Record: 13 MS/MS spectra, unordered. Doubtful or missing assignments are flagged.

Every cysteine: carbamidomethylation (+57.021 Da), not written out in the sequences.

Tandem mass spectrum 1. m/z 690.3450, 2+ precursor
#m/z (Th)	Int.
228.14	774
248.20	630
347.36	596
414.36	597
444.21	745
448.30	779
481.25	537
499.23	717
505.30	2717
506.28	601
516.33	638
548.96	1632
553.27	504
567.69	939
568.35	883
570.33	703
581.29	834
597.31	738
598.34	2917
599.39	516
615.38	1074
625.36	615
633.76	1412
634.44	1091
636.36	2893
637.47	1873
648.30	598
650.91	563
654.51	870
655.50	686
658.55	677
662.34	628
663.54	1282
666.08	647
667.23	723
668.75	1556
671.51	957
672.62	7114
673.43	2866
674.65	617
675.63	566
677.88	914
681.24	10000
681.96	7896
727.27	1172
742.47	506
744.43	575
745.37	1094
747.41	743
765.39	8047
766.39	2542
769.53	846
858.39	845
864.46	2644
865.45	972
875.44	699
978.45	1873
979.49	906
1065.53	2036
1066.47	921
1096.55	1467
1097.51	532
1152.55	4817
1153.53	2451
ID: LNSSNVEMGTVTK (0.99)
Labelled peaks:
- 681.24: precursor-H2O++
- 765.39: y7
- 1152.55: y11
- 598.34: b6-NH3
- 636.36: y6
- 505.30: y5
- 864.46: y8
- 766.39: y7 isotope
- 1153.53: y11 isotope
- 1065.53: y10
- 978.45: y9
- 633.76: y12++
- 727.27: b7-NH3
- 615.38: b6
- 865.45: y8 isotope
- 1066.47: y10 isotope
- 979.49: y9 isotope
- 858.39: b8-NH3
- 448.30: y4
- 228.14: b2
- 747.41: y7-H2O
- 597.31: b6-H2O
- 499.23: b5-NH3
- 875.44: b8
- 516.33: b5
- 248.20: y2
- 506.28: y5 isotope
- 347.36: y3
- 744.43: b7
- 599.39: b6-NH3 isotope

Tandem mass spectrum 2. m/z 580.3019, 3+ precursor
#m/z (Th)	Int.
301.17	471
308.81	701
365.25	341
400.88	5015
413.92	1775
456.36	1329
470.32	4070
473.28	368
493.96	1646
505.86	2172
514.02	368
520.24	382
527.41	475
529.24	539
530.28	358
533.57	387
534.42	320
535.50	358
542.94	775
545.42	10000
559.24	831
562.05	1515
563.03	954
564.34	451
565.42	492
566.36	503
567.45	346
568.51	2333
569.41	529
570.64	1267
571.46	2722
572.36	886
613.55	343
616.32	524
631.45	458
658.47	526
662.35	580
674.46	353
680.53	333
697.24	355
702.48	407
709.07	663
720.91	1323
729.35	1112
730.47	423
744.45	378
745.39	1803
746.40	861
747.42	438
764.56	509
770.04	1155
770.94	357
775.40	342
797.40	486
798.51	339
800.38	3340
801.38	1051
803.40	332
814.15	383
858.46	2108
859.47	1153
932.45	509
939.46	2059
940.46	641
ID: NRESIEPLPVEDVNK (0.85)
Labelled peaks:
- 400.88: y7++
- 470.32: b8++
- 800.38: y7
- 568.51: b10++
- 505.86: y9++
- 939.46: b8
- 413.92: b7++
- 570.64: y10++
- 729.35: b6
- 801.38: y7 isotope
- 559.24: b10-H2O++
- 940.46: b8 isotope
- 730.47: b6 isotope

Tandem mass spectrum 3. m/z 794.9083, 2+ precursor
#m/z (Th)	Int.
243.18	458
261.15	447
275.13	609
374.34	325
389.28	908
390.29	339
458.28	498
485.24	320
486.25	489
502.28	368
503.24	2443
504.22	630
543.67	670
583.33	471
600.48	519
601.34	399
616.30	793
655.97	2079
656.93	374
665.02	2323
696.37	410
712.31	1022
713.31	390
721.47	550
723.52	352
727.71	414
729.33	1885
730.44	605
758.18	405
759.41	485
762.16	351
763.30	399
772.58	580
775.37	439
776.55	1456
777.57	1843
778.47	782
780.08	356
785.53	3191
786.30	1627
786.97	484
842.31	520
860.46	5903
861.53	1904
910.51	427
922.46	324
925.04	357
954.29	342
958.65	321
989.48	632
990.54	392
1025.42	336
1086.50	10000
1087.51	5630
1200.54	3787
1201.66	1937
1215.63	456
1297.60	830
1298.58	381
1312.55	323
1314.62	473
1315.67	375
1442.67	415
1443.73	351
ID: FLQNPEPFNQVGAK (0.99)
Labelled peaks:
- 1086.50: y10
- 860.46: y8
- 1200.54: y11
- 785.53: precursor-H2O++
- 503.24: b4
- 665.02: y12++
- 655.97: y12-H2O++
- 1201.66: y11 isotope
- 861.53: y8 isotope
- 729.33: b6
- 712.31: b6-NH3
- 389.28: b3
- 1297.60: b11-NH3
- 616.30: y6
- 989.48: y9
- 504.22: b4 isotope
- 275.13: y3
- 730.44: b6 isotope
- 721.47: y13++
- 486.25: b4-NH3
- 1314.62: b11
- 583.33: b5-NH3
- 243.18: b2-H2O
- 1215.63: b10
- 261.15: b2
- 1442.67: b13
- 763.30: y7
- 990.54: y9 isotope
- 713.31: b6-NH3 isotope
- 1298.58: b11-NH3 isotope
- 1315.67: b11 isotope
- 502.28: y5
- 1443.73: b13 isotope
- 390.29: b3 isotope
- 374.34: y4

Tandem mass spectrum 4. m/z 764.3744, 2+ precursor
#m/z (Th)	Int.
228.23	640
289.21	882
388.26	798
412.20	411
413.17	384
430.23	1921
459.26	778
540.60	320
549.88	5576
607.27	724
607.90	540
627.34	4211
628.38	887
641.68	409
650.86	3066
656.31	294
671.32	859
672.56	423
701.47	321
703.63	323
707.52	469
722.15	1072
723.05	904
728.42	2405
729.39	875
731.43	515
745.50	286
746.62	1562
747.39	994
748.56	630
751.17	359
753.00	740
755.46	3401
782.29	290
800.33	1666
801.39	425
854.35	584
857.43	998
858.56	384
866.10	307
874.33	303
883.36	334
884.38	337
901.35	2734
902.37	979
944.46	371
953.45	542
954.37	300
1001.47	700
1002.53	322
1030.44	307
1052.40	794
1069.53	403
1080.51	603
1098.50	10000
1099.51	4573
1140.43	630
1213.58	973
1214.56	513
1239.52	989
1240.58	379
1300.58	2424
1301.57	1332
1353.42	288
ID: NISDPGSETPAAVNR (0.99)
Labelled peaks:
- 1098.50: y11
- 549.88: y11++
- 1099.51: y11 isotope
- 627.34: y6
- 755.46: precursor-H2O++
- 650.86: y13++
- 901.35: b9
- 1300.58: y13
- 728.42: y7
- 430.23: b4
- 800.33: b8
- 1301.57: y13 isotope
- 857.43: y8
- 1239.52: b13
- 902.37: b9 isotope
- 1213.58: y12
- 628.38: y6 isotope
- 289.21: y2
- 729.39: y7 isotope
- 671.32: b7
- 388.26: y3
- 1052.40: b11-NH3
- 459.26: y4
- 607.27: y12++
- 1001.47: y10
- 228.23: b2
- 1140.43: b12
- 1080.51: y11-H2O
- 1214.56: y12 isotope
- 707.52: y14++
- 801.39: b8 isotope
- 412.20: b4-H2O
- 1069.53: b11
- 858.56: y8 isotope
- 1240.58: b13 isotope
- 944.46: y9
- 884.38: b9-NH3
- 883.36: b9-H2O
- 1002.53: y10 isotope
- 782.29: b8-H2O

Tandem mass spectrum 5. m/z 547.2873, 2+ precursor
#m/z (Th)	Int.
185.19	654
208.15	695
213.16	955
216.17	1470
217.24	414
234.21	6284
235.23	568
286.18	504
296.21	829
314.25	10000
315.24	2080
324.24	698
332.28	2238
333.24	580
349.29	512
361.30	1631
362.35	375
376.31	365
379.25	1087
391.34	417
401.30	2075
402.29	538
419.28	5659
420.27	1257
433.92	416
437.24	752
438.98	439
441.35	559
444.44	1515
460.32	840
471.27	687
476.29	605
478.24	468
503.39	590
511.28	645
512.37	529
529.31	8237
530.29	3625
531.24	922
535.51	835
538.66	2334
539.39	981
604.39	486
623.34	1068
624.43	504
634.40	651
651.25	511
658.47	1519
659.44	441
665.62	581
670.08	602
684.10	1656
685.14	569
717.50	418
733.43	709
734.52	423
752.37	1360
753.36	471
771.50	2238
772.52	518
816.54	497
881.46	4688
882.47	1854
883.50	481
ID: VLEEYVWR (0.99)
Labelled peaks:
- 314.25: a3
- 881.46: y6
- 882.47: y6 isotope
- 361.30: y2
- 752.37: y5
- 623.34: y4
- 213.16: b2
- 460.32: y3
- 733.43: b6
- 324.24: b3-H2O
- 471.27: b4
- 185.19: a2
- 634.40: b5
- 624.43: y4 isotope
- 753.36: y5 isotope
- 734.52: b6 isotope
- 362.35: y2 isotope

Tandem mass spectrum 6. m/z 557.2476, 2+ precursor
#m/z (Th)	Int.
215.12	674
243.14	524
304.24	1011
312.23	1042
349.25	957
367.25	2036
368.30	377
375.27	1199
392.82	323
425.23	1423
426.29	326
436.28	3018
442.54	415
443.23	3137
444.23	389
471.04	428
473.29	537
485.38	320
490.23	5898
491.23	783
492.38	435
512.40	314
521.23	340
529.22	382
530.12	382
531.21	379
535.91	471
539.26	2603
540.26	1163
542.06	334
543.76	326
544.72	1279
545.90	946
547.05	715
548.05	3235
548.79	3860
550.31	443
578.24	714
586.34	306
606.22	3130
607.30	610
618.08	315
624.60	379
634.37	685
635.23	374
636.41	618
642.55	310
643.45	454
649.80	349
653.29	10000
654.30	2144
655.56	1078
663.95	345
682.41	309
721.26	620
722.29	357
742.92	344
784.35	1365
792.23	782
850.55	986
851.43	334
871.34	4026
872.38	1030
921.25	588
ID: EISMYDAER (0.99)
Labelled peaks:
- 653.29: y5
- 490.23: y4
- 871.34: y7
- 548.05: precursor-H2O++
- 443.23: b4-H2O
- 606.22: b5-H2O
- 436.28: y7++
- 654.30: y5 isotope
- 784.35: y6
- 375.27: y3
- 312.23: b3-H2O
- 872.38: y7 isotope
- 304.24: y2
- 491.23: y4 isotope
- 215.12: a2
- 721.26: b6-H2O
- 607.30: b5-H2O isotope
- 473.29: y4-NH3
- 243.14: b2
- 444.23: b4-H2O isotope
- 722.29: b6-H2O isotope

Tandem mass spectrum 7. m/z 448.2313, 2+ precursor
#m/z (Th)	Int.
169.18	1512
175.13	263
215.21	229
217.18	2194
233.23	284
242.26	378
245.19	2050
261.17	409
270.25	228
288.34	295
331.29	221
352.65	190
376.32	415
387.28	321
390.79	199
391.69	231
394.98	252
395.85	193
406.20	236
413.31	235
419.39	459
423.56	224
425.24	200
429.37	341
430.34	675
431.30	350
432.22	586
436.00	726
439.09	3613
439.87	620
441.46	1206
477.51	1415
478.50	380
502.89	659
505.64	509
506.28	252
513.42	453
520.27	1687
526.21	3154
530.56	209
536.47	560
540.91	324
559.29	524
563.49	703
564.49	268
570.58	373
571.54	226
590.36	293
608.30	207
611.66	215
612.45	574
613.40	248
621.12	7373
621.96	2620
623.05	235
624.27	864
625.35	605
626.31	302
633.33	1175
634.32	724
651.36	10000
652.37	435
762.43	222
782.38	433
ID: LMMTMLR (0.99)
Labelled peaks:
- 651.36: y5
- 439.09: precursor-H2O++
- 217.18: a2
- 245.19: b2
- 520.27: y4
- 477.51: b4
- 633.33: y5-H2O
- 419.39: y3
- 652.37: y5 isotope
- 782.38: y6
- 376.32: b3
- 478.50: b4 isotope
- 288.34: y2
- 590.36: b5-H2O
- 175.13: y1
- 270.25: y2-H2O
- 608.30: b5

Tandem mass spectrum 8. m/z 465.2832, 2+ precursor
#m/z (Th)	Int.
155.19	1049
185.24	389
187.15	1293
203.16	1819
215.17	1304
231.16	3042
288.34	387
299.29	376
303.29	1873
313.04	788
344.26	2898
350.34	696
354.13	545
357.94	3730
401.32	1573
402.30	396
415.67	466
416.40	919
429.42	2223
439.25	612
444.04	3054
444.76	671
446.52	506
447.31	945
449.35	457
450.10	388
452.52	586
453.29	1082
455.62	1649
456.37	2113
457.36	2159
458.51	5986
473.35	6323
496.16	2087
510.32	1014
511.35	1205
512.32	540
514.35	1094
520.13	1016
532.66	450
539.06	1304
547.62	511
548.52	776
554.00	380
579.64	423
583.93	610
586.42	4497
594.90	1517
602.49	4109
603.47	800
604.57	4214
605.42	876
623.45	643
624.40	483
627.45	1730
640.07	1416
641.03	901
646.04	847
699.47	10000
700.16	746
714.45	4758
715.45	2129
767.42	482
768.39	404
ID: VMLIGLGAR (0.99)
Labelled peaks:
- 699.47: y7
- 473.35: y5
- 586.42: y6
- 231.16: b2
- 344.26: b3
- 457.36: b4
- 456.37: precursor-H2O++
- 303.29: y3
- 203.16: a2
- 627.45: b6
- 514.35: b5
- 416.40: y4
- 350.34: y7++
- 439.25: b4-H2O

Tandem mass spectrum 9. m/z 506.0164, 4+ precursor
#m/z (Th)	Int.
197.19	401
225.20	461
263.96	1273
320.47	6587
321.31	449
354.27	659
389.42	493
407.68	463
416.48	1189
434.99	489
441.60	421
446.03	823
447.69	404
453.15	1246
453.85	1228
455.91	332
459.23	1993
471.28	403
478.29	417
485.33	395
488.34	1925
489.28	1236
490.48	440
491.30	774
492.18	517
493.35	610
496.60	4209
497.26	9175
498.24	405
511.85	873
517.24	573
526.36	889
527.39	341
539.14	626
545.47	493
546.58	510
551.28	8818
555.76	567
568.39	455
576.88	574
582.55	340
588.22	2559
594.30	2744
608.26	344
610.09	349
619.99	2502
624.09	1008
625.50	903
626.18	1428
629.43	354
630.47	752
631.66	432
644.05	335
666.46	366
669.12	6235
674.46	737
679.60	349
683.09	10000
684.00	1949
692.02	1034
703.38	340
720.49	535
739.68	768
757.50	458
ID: QLEYLQHQLNDLHLEK (0.99)
Labelled peaks:
- 683.09: b11-H2O++
- 551.28: y13+++
- 320.47: y5++
- 496.60: y12+++
- 594.30: y14+++
- 459.23: y11+++
- 263.96: y4++
- 416.48: y10+++
- 692.02: b11++
- 624.09: y10++
- 625.50: b10-H2O++
- 526.36: y4
- 511.85: b8-H2O++
- 527.39: y4 isotope

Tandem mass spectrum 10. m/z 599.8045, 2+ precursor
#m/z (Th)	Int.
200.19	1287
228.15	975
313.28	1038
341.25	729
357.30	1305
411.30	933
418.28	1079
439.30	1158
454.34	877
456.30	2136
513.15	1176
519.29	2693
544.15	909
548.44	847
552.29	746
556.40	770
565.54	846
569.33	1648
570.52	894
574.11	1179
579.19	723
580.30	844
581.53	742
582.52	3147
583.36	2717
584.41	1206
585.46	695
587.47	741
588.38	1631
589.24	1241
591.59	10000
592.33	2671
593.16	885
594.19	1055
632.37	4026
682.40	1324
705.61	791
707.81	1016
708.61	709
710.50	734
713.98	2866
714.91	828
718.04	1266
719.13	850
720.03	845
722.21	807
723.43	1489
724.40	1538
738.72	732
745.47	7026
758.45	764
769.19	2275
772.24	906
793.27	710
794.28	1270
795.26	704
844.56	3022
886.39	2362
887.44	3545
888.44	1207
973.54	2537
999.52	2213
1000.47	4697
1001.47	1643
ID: AQLYDYQIGK (0.75)
Labelled peaks:
- 886.39: y7
- 999.52: y8
- 723.43: y6
- 200.19: b2
- 313.28: b3

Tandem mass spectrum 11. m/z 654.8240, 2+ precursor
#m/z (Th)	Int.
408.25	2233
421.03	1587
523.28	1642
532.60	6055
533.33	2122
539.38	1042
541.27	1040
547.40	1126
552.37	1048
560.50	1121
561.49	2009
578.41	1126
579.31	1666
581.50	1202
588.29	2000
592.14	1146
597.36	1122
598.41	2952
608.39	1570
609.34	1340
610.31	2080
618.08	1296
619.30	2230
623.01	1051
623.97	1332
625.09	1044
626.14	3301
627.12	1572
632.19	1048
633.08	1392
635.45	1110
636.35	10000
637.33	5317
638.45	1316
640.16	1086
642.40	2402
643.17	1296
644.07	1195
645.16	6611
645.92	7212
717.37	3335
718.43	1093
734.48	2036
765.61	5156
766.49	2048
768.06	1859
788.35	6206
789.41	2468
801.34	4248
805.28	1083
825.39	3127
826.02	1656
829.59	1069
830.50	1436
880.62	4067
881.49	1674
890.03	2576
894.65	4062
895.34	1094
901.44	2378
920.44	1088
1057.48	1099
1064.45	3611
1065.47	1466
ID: IMYLAEEHFR (0.99)
Labelled peaks:
- 645.92: precursor-H2O++
- 788.35: y6
- 1064.45: y8
- 717.37: y5
- 598.41: y9++
- 789.41: y6 isotope
- 901.44: y7
- 408.25: b3
- 588.29: y4
- 1065.47: y8 isotope
- 718.43: y5 isotope

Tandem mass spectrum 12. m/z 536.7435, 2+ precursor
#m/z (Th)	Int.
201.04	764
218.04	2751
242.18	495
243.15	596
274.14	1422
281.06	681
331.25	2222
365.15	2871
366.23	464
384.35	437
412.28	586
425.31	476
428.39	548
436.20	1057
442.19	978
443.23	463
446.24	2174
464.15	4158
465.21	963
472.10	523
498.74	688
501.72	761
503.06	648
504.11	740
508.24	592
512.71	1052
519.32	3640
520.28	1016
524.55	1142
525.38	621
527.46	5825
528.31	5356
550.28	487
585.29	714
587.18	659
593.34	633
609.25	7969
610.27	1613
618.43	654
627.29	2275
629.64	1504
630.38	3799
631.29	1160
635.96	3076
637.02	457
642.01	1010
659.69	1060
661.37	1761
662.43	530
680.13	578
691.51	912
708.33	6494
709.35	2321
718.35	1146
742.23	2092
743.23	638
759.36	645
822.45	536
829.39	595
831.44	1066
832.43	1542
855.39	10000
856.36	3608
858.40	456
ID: GCFVYDPSK (0.99)
Labelled peaks:
- 855.39: y7
- 609.25: y5
- 708.33: y6
- 527.46: precursor-H2O++
- 464.15: b4
- 856.36: y7 isotope
- 365.15: b3
- 218.04: b2
- 709.35: y6 isotope
- 627.29: b5
- 331.25: y3
- 446.24: y4
- 742.23: b6
- 610.27: y5 isotope
- 436.20: a4
- 465.21: b4 isotope
- 743.23: b6 isotope
- 508.24: y8++
- 366.23: b3 isotope

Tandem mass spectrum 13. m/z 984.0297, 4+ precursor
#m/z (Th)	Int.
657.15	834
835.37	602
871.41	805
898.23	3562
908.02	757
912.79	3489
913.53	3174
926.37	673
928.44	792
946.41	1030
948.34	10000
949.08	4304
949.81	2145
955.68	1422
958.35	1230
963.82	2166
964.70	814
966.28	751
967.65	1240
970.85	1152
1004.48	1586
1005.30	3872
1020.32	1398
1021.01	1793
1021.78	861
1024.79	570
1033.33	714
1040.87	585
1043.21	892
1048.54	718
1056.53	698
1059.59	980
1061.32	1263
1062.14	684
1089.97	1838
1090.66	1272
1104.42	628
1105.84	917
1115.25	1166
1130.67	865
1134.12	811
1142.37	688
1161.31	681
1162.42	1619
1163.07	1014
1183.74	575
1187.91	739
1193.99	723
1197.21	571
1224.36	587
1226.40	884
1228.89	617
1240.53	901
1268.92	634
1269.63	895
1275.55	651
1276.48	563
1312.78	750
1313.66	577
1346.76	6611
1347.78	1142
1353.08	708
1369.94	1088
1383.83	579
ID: NTTQLVLTQAEIAVEGSGLLAPQTIDISSPIKPGDEVK (0.90)
Labelled peaks:
- 948.34: y18++
- 963.82: b19++
- 1089.97: y21++
- 1004.48: y19++
- 1020.32: b20++
- 1061.32: y20++
- 1269.63: y12
- 1226.40: y24++
- 657.15: b6 or b12++
- 871.41: b8
- 1312.78: b12
- 1383.83: b13
- 1313.66: b12 isotope

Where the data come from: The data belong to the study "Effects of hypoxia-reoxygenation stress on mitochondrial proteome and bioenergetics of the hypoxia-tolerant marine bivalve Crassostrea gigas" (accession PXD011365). In terms of species, the sample is from Magallana gigas. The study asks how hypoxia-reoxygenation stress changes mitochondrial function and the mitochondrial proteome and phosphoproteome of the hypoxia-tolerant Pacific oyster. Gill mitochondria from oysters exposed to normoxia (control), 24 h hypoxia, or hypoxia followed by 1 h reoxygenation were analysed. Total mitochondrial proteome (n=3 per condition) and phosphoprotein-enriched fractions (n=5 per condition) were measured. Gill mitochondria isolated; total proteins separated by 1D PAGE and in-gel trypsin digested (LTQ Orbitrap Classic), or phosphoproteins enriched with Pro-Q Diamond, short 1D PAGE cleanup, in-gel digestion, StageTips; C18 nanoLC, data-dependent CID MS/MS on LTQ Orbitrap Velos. Proteolysis: trypsin. MS2 resolution: low (0.5 m/z tolerance).